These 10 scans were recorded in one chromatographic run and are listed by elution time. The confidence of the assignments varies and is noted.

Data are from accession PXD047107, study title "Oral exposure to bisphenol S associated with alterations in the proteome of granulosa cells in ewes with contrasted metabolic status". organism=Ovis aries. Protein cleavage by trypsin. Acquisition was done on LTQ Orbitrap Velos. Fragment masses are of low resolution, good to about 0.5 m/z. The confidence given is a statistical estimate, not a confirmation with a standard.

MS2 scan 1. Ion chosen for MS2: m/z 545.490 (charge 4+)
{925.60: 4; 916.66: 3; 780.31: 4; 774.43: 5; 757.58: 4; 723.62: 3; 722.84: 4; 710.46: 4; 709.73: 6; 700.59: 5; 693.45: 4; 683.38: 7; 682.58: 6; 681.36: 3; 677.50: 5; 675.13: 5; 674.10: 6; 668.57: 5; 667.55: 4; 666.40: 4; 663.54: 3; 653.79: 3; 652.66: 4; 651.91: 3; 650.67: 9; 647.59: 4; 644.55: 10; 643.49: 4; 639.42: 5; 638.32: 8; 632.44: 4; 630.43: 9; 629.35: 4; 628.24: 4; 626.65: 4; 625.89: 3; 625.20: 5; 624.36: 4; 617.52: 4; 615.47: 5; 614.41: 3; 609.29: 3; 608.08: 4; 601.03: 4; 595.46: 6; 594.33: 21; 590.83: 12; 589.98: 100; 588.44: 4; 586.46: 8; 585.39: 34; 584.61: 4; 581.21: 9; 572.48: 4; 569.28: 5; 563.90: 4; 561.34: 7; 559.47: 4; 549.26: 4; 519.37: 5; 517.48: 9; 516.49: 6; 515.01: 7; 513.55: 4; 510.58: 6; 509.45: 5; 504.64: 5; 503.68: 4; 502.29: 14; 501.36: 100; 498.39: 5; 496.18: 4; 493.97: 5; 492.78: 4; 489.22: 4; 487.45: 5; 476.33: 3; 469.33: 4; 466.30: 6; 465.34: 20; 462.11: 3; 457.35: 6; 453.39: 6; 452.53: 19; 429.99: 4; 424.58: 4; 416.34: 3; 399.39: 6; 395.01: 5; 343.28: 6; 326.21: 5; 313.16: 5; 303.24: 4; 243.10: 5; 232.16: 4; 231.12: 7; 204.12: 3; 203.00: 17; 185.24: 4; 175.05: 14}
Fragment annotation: y1 +R at 175.05, y5 at 585.39, y11 2+ at 589.98, y18 3+ at 650.67, b2 +MV at 231.12, b9 2+ at 501.36, b17 3+ at 594.33, y18-H2O 3+ at 644.55, a2 at 203.00, y11-H2O 2+ or y11-NH3 2+ at 581.21, y5 isotope at 586.46
Putative peptide: MVLENFGGDGHARGDSVSHR + a calcium ion in place of two protons (+37.947 Da) (site open)
Posterior probability: 0.90
Close rivals: nothing close

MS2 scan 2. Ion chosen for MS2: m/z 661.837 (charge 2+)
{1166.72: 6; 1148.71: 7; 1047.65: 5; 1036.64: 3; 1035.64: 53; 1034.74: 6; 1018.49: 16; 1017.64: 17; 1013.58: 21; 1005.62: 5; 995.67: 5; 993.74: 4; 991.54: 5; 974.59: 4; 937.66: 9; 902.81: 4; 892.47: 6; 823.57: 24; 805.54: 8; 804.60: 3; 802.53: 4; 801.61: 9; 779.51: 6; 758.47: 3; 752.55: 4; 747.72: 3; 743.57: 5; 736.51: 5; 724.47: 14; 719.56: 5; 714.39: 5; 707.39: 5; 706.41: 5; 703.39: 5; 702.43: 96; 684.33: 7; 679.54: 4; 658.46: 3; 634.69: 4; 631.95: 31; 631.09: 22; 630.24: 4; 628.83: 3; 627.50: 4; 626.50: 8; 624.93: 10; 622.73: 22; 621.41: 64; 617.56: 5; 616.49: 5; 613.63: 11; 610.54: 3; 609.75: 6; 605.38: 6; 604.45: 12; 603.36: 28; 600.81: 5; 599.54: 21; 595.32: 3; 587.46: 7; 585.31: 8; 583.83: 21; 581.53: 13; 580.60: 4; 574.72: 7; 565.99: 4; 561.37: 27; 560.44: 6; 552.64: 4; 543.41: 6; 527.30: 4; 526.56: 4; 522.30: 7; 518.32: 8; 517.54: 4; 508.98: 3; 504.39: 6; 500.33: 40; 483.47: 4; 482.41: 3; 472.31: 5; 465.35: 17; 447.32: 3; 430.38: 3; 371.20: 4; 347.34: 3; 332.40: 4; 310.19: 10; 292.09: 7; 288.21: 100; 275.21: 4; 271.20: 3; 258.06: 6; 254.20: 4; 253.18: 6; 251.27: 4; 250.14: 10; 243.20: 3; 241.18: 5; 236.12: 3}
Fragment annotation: y2 +LR at 288.21, y4 +PD(na) at 522.30, y5 +V at 621.41, y6 +D at 736.51, y7 +S at 823.57, b3 +TRL at 371.20, b4 +E at 500.33, b5 +S at 587.46, b6 +D at 702.43, b7 +V at 801.61, b9 +PD(na) at 1035.64, b10 +L at 1148.71, y2-NH3 at 271.20, y5-H2O at 603.36, y7-H2O at 805.54, y9-H2O at 1047.65, b2-NH3 at 241.18, b4-H2O at 482.41, b4-NH3 at 483.47, b6-H2O at 684.33, b9-H2O at 1017.64, a4 at 472.31, y5-H2O isotope at 604.45, b6 isotope at 703.39, b7 isotope at 802.53, b9 isotope at 1036.64
Putative peptide: TRLESDVPDLR with a sodium ion in place of a proton (+21.982 Da); the site is not settled
Posterior probability: 0.90
Close rivals: nothing close

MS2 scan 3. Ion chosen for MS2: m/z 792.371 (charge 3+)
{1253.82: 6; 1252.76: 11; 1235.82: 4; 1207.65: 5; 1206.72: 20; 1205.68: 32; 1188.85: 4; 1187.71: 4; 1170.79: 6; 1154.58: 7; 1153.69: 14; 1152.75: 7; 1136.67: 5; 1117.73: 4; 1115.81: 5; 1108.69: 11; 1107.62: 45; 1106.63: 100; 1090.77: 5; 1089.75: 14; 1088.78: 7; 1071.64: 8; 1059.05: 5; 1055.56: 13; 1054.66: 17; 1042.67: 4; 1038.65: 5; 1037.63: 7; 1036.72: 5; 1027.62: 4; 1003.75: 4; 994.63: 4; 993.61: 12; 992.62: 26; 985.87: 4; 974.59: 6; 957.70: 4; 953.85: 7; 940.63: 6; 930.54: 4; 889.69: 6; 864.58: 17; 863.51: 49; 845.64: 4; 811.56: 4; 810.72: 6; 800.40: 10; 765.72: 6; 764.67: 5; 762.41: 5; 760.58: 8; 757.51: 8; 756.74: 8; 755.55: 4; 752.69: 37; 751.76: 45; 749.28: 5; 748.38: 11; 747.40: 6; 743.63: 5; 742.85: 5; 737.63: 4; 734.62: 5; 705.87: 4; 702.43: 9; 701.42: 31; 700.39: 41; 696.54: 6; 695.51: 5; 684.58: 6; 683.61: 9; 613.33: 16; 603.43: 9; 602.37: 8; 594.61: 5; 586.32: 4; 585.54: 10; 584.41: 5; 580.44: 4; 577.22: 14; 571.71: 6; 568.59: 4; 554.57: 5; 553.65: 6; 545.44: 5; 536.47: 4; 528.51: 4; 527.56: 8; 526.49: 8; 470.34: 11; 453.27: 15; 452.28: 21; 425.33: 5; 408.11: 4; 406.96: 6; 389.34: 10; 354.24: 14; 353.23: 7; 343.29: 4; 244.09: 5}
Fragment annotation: y3 +LEK at 389.34, y4 +H at 526.49, y5 +S at 613.33, y6 +S at 700.39, y7 +Y at 863.51, y8 +E at 992.62, y9 +N at 1106.63, y10 +V at 1205.68, y10 2+ at 603.43, b4 at 470.34, b9 at 1071.64, b13 2+ at 756.74, y8-H2O at 974.59, b3-H2O at 353.23, b3-NH3 at 354.24, b4-H2O at 452.28, b5-H2O at 580.44, b12-H2O 2+ at 683.61, a3 at 343.29, y7 isotope at 864.58, y8 isotope at 993.61, y9 isotope at 1107.62, y10 isotope at 1206.72
Putative peptide: QNQVKDN(deam)ENVVNEYSSHLEK
Posterior probability: 0.75
Close rivals: QNQVKDNEN(deam)VVNEYSSHLEK (prob. 0.15)
The site of the modification is ambiguous.

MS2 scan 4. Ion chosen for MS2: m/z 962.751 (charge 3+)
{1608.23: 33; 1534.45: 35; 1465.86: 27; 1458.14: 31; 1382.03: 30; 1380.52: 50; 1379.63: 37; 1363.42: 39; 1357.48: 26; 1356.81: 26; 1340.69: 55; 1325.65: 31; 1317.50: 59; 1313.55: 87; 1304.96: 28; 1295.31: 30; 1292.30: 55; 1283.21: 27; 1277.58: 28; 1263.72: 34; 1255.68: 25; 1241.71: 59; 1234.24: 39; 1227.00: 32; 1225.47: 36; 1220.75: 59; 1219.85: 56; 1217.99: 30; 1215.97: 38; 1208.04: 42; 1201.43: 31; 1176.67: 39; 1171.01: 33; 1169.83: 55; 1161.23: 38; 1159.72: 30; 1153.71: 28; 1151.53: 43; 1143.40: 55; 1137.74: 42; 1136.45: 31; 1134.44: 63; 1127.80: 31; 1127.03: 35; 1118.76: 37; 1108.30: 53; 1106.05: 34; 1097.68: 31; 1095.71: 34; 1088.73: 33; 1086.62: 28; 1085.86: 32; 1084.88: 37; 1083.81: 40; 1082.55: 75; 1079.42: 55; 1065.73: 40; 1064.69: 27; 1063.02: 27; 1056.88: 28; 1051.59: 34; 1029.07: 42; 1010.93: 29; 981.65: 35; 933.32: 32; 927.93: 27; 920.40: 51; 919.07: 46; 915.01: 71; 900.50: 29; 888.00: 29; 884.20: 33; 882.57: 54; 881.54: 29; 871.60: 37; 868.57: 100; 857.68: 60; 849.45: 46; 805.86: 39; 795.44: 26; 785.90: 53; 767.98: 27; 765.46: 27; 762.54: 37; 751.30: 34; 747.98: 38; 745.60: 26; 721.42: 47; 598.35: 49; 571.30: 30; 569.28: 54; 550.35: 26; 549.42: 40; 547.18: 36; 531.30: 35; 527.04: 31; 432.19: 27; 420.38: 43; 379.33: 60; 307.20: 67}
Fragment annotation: no assignments
Putative peptide: unassigned

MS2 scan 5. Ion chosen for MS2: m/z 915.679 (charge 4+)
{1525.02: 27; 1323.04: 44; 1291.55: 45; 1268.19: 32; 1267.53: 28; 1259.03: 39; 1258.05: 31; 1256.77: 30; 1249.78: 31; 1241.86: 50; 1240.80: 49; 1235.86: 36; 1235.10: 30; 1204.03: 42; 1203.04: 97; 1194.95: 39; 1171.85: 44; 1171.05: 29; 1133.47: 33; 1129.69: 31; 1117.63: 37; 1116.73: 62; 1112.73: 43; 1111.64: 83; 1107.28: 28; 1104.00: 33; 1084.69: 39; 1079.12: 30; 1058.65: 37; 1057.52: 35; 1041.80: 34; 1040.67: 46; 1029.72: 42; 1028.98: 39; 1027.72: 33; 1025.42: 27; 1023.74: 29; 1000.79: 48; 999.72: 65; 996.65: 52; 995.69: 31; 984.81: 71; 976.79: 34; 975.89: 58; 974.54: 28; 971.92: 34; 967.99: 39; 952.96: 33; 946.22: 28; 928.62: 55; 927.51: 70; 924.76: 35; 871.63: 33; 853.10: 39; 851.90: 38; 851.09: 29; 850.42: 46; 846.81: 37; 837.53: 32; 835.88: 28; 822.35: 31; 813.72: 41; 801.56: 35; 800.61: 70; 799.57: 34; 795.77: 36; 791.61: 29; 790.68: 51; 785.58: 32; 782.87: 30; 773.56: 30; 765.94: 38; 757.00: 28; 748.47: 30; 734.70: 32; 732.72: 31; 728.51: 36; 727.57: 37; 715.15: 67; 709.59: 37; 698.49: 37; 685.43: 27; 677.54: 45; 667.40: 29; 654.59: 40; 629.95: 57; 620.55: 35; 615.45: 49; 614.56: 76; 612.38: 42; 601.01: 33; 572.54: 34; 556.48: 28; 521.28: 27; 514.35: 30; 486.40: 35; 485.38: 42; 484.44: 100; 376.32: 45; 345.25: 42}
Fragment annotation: y3 +TQK at 376.32, y6 +NHY at 790.68, y7 +H at 927.51, y8 +L at 1040.67, y9 +A at 1111.64, y9 2+ at 556.48, y10 +E at 1240.80, y16 2+ at 984.81, y18 2+ +TY at 1116.73, y20 2+ +GD at 1203.04, y21 2+ +E at 1267.53, b4 at 484.44, b5 +K at 612.38, b7 +NS at 813.72, b8 +W at 999.72, b10 +QE at 1256.77, b12 2+ +GD at 715.15, y6-NH3 at 773.56, y8-NH3 at 1023.74, y25 2+ or y12 at 1525.02, b4 isotope at 485.38, y6 isotope at 791.61, b8 isotope at 1000.79, y8 isotope at 1041.80, y9 isotope at 1112.73
Putative peptide: LRVDKNSWQEGDTYAC(pam)VVM(ox)HEALHNHYTQK
Posterior probability: 0.65
Close rivals: nothing close

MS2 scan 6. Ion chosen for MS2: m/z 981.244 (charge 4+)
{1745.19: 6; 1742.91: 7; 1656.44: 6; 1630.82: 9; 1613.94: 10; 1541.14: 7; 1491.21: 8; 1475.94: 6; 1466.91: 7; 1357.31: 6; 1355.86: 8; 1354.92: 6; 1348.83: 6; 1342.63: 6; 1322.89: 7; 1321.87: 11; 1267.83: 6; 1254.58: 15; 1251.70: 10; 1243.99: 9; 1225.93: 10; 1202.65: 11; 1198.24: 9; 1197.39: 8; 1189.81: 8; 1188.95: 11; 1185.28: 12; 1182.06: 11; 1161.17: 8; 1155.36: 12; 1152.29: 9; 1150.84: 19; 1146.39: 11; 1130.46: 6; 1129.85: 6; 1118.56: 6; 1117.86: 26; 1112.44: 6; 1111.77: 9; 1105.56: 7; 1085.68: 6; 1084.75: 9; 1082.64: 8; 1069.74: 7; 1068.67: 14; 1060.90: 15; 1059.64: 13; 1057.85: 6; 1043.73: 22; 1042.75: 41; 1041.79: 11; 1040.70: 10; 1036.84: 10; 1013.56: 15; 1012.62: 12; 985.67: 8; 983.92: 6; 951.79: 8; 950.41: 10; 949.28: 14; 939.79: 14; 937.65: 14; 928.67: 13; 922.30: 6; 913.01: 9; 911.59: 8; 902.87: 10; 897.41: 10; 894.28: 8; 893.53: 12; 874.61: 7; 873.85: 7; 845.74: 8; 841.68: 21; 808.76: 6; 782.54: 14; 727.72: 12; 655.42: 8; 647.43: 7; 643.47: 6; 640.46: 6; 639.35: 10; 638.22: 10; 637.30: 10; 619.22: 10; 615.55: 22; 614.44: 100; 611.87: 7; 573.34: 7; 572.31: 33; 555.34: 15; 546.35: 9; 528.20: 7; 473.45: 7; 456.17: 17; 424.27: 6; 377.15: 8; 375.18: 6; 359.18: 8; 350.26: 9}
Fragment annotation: y5 at 614.44, y6 +I at 727.72, y7 +N at 841.68, y8 +S at 928.67, y9 +N(deam) at 1043.73, y18 2+ at 1082.64, y21 2+ +LEK at 1267.83, y27 3+ at 1084.75, y28 3+ +V at 1117.86, y30 3+ +NV at 1188.95, b3 +DNE at 359.18, b5 +NV at 572.31, b11 at 1251.70, b14 +HLE at 1630.82, b17 2+ +KHQ at 1012.62, y8-NH3 at 911.59, y12-H2O at 1354.92, y12-NH3 at 1355.86, b5-NH3 at 555.34, b8-NH3 at 897.41, b20-H2O 2+ at 1198.24, b19 2+ or y29 3+ at 1150.84, b5 isotope at 573.34, y5 isotope at 615.55
Putative peptide: DNENVVNEYSSHLEKHQLYIHETVN(deam)SNIPTKLR
Posterior probability: 0.65
Close rivals: DNENVVNEYSSHLEKHQLYIHETVNSNIPTKLR at M+1 (prob. 0.20)
The extra dalton could be deamidation or an isotope peak.

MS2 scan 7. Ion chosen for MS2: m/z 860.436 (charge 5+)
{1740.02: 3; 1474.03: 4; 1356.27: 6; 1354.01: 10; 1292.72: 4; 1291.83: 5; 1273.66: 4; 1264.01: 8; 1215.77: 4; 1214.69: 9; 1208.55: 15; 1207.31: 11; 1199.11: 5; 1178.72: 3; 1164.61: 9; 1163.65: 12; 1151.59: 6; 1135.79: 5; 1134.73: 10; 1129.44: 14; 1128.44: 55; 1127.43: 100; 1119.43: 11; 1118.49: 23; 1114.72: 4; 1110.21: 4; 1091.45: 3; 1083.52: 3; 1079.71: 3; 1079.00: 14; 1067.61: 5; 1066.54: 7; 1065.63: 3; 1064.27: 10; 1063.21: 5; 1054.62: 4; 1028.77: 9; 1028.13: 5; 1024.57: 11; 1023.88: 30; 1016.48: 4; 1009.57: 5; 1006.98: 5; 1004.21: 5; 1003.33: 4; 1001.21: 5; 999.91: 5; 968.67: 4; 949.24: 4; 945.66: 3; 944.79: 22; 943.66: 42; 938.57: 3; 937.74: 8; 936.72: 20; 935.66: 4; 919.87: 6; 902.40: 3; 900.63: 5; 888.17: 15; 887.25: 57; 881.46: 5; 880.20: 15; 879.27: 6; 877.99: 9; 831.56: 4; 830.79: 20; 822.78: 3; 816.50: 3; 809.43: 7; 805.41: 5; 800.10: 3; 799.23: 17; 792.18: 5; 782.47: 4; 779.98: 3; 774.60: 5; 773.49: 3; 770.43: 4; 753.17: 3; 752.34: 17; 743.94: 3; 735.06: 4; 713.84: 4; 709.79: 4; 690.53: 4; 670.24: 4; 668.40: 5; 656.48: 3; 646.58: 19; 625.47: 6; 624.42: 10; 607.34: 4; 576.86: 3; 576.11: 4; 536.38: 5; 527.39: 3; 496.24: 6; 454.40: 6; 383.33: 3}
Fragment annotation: y11 at 1354.01, y18 2+ at 1079.00, y19 2+ +P at 1127.43, y20 2+ +C(cam) at 1207.31, b6 at 624.42, b12 2+ at 646.58, b14 2+ +PD at 752.34, b17 2+ +LGV at 887.25, b18 2+ +L at 943.66, b19 2+ +C(cam) at 1023.88, b6-NH3 at 607.34, b12-H2O at 1273.66, y13 2+ or y20-H2O 3+ at 799.23, y21 2+ or y33 3+ at 1264.01
Putative peptide: KPPDADGC(pam)LHADPDLGVLC(cam)PTGC(cam)QLQDTLVKQERPVRK
Posterior probability: 0.35
Close rivals: nothing close

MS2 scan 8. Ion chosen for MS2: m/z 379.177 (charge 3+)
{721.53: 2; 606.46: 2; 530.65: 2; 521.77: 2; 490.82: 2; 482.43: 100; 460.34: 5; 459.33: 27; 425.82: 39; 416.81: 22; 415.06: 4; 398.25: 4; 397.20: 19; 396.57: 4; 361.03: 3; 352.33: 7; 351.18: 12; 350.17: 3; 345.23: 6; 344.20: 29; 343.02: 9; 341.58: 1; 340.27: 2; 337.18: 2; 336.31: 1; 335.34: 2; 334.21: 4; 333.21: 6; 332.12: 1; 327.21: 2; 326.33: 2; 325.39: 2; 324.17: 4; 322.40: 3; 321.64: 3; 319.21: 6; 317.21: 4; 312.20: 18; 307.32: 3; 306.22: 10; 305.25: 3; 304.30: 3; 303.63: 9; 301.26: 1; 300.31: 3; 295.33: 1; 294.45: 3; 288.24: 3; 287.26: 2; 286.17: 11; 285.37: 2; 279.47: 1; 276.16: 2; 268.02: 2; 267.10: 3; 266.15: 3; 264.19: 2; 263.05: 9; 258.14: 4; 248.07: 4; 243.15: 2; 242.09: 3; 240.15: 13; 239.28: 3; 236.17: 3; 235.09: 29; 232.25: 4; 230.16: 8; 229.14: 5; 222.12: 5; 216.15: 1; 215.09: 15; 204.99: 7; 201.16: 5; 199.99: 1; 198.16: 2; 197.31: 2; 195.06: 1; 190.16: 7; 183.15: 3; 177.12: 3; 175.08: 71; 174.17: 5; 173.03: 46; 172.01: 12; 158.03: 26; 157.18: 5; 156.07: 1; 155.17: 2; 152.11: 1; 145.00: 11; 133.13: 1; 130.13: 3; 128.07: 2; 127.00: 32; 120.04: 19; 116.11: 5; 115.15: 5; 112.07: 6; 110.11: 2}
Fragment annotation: y1 +R at 175.08, y2 +H at 312.20, y3 +F at 459.33, y4 2+ +F at 303.63, y6 2+ +ED at 425.82, y7 2+ +L at 482.43, b2 +GN(deam) at 173.03, b3 +L at 286.17, y1-NH3 at 158.03, y6-H2O 2+ at 416.81, b4-H2O at 397.20, a2 at 145.00, a3 at 258.14, immonium F at 120.04, b4-H2O isotope at 398.25, y3 isotope at 460.34
Putative peptide: GN(deam)LEDFFHR
Posterior probability: 0.95
Close rivals: nothing close

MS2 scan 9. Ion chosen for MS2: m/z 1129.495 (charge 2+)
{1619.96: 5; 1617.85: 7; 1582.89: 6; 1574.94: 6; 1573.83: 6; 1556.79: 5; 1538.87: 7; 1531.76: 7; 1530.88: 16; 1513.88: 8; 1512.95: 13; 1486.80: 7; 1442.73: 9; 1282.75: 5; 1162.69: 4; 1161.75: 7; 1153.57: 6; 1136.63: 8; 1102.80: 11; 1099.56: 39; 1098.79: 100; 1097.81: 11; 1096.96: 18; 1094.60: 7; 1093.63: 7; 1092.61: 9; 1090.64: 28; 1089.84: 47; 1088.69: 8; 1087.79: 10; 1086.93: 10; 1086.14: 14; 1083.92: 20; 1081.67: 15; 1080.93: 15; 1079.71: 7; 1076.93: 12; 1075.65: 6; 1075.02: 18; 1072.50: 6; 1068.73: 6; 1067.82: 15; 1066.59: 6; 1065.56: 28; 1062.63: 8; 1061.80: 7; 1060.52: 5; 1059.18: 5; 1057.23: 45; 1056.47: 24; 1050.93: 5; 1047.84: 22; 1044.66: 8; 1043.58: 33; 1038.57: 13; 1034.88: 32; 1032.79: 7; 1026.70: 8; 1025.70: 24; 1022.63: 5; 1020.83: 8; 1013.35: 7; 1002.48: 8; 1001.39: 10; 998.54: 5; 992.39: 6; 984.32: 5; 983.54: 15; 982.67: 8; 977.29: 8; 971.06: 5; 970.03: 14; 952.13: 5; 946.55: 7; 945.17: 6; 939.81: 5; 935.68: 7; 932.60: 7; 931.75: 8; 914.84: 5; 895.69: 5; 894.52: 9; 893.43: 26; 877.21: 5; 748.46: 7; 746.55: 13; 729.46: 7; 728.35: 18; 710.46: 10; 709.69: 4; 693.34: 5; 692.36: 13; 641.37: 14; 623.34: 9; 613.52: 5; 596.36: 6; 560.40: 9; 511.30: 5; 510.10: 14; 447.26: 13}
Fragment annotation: y4 at 447.26, y5 +L at 560.40, y6 +W at 746.55, y7 +F at 893.43, y8 +E(ca) at 1060.52, y14 at 1617.85, b6 at 641.37, b7 +S at 728.35, b10 +PTG at 983.54, b6-H2O at 623.34, b7-H2O at 710.46, y7 isotope at 894.52
Putative peptide: EGFGHLSPTGNTEFWLGNEK with a calcium ion in place of two protons (+37.947 Da); the site is not settled
Posterior probability: 0.90
Close rivals: nothing close

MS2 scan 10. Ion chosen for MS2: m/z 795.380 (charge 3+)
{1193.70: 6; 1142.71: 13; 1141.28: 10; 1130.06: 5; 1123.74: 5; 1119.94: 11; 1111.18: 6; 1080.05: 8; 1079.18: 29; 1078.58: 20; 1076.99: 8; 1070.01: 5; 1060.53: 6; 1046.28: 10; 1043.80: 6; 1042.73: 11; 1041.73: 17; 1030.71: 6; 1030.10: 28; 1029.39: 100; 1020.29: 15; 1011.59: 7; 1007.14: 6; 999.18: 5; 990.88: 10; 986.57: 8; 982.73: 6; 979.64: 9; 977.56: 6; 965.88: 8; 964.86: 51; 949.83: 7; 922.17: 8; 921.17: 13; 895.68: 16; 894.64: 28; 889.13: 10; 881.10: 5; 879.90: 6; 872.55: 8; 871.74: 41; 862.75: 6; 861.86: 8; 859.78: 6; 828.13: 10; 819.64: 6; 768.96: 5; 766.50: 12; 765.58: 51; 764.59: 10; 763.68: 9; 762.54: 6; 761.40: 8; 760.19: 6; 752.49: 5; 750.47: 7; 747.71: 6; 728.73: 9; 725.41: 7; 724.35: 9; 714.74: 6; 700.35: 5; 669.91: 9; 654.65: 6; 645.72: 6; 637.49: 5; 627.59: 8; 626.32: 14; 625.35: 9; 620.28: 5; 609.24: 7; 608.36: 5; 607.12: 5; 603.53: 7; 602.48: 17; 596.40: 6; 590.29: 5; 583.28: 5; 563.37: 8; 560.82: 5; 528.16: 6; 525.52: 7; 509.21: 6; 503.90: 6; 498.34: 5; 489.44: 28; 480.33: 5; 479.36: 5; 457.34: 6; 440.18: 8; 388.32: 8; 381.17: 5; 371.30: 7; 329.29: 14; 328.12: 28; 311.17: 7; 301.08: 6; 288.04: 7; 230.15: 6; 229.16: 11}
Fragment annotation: no assignments
Putative peptide: none found